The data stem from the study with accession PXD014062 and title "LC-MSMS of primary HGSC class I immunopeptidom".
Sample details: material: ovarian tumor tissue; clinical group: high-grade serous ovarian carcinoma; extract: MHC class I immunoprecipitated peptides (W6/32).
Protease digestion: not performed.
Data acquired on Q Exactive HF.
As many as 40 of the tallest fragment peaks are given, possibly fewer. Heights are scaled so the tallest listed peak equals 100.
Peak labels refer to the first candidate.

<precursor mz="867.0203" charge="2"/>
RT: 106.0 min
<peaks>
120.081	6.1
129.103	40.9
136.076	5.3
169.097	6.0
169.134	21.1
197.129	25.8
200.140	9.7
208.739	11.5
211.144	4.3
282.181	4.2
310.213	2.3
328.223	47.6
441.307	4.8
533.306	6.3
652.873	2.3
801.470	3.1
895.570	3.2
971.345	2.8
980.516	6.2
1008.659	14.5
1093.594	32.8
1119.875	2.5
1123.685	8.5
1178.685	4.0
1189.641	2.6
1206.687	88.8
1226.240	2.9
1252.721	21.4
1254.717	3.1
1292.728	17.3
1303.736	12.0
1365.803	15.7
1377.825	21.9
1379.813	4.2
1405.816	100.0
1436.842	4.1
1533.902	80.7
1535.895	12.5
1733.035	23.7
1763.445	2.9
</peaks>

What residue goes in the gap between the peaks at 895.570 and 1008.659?
The separation is 113.089, consistent with leucine or isoleucine (L/I) at residue mass 113.084.

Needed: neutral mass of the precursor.
1732.026 Da, where the mass equals 2 times (m/z − 1.00728).

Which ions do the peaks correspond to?
169.10	int(PA)
169.13	int(PV-CO)
197.13	int(PV)
200.14	b2+
211.14	int(LP)
282.18	int(PAL)
310.21	y3-H2O+
328.22	y3+
441.31	y4+
801.47	b15++
895.57	y8+
1008.66	y9+
1123.69	y10+
1252.72	y11+
1292.73	b12+
1365.80	y12+
1377.83	a13+
1405.82	b13+
1436.84	y13+
1533.90	y14+
1733.04	prec+

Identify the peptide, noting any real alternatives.
AKPALEDLRQGLLPVL, probability 99%